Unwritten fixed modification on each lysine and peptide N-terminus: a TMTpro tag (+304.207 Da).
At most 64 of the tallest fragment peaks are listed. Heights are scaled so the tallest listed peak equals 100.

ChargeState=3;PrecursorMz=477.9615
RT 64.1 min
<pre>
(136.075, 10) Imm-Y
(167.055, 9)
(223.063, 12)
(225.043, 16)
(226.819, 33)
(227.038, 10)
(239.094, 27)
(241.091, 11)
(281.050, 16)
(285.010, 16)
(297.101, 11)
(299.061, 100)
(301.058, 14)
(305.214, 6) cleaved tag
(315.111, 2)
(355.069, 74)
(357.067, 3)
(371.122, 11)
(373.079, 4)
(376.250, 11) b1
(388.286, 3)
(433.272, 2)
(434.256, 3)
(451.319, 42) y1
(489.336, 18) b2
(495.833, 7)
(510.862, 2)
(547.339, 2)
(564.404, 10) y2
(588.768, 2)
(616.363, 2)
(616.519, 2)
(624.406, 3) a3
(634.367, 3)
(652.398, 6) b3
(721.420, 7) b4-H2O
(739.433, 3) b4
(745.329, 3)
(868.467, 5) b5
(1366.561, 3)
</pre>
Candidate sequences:
  ALYSEIK (near certain)
Mods: only the fixed ones
Molecular formula: C54[13C]14H112N10[15N]4O18
Theoretical neutral mass: 1430.8630 Da
From protein: Schlafen group 3-like DNA/RNA helicase domain-containing protein (Bd2676, Q6MJU2)
Protein positions: 475-481
Species: Bdellovibrio bacteriovorus
Order not fixed by the main ion series: none

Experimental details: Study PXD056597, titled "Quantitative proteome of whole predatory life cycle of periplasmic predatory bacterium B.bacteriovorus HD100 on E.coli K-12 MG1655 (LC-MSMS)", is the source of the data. Sampled organism(s): Bdellovibrio bacteriovorus HD100. The sample: strain: HD100 and K-12 MG1655; material: cell pellet; genotype: wild type; medium: Ca/HEPES buffer. The digesting enzyme was trypsin. Acquisition instrument: Orbitrap Fusion Lumos.